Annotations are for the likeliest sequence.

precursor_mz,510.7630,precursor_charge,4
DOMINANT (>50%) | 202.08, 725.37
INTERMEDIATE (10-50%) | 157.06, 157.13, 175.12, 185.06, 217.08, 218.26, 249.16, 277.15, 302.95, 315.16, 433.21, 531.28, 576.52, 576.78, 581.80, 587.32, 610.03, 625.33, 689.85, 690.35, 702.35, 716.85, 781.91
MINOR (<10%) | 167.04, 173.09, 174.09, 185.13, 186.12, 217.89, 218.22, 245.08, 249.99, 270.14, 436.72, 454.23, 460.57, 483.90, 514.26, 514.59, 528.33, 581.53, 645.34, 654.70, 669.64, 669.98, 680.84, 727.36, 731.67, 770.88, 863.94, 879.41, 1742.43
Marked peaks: 175.12 [y1] | 531.28 [y9²⁺] | 581.80 [y10²⁺] | 625.33 [y11²⁺] | 689.85 [y12²⁺] | 725.37 [y13²⁺] | 483.90 [y13³⁺] | 781.91 [y14²⁺] | 202.08 [b2] | 315.16 [b3] | 680.84 [y12-H2O²⁺] | 716.85 [y13-NH3²⁺] | 185.06 [b2-NH3] | 174.09 [a2] | 157.13 [internal-IA-CO] | 185.13 [internal-IA] | 217.08 [internal-ES] | 249.16 [internal-LY-CO] | 277.15 [internal-LY] | 690.35 [y12²⁺ iso1]
ID: SNLYIAESTSGRGQC(cam)LKR
ID confidence: firm, 99%
Molecular formula: C84H142N28O29S; Error: +0.5 ppm; Cleavages seen: 9 of 17; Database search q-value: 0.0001; Organism: Homo sapiens; Neutral mass: 2039.023 Da; Order taken from the database: S1-N2, S10-K17

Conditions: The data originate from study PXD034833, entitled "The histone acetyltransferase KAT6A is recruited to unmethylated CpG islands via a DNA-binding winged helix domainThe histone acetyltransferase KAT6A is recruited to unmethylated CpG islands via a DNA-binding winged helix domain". The sample under study is from Homo sapiens. Experimental condition: strain: HEK293; material: cells; extract: FLAG immunoprecipitation. The proteins underwent trypsin digestion. Spectra were recorded on Q Exactive HF using HCD fragmentation.